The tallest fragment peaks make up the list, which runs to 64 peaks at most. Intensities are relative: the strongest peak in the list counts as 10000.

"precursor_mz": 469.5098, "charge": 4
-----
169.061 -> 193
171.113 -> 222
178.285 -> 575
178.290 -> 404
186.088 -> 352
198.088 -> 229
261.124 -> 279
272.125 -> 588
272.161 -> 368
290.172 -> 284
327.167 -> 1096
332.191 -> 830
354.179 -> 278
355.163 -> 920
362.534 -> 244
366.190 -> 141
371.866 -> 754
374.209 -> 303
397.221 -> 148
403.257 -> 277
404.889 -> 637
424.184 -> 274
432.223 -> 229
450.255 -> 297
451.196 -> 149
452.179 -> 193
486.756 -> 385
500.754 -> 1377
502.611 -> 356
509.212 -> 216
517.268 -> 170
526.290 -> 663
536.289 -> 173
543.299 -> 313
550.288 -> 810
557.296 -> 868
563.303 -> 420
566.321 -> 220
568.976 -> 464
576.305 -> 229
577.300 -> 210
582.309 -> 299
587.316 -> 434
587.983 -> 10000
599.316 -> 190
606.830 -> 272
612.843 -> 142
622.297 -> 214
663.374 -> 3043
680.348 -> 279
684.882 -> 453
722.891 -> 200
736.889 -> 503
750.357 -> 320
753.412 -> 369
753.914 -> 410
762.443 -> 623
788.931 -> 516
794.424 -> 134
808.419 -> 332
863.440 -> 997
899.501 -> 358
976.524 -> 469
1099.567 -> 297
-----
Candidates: {"IGQAHDIQIHVPYLE[Methyl]K": "probable, 85%", "another sequence or form": "unlikely, 15%"}
Calculated monoisotopic mass: 1874.0050 Da
Mass error: +2.7 ppm
Bonds covered: 13 of 15
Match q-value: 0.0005
Taxon: Escherichia coli
Observed mass: 1874.010 Da
Stretches of unproven order: I7-Q8, E15-K16
Explained peaks: y2 290.172, y3 403.257, y4 566.321, y5 663.374, y5++ 332.191, y6 762.443, y7 899.501, y7++ 450.255, y11++ 684.882, y12++ 753.412, y12+++ 502.611, y13++ 788.931, y13+++ 526.290, y14+++ 568.976, y15+++ 587.983, b2 171.113, b6 622.297, b8 863.440, b8++ 432.223, b9 976.524, b10++ 557.296, b10+++ 371.866, b11++ 606.830, b11+++ 404.889, b13++ 736.889, y2-H2O 272.161, internal GQ 186.088, internal PY 261.124, internal PYL 374.209, internal PYLE[Methyl] 517.268, y12++ 13C 753.914

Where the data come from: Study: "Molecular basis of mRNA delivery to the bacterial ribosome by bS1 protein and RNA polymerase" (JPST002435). This sample is of Escherichia coli origin. Proteolytic enzyme: trypsin. Spectra from Orbitrap Fusion Lumos, fragmentation method HCD.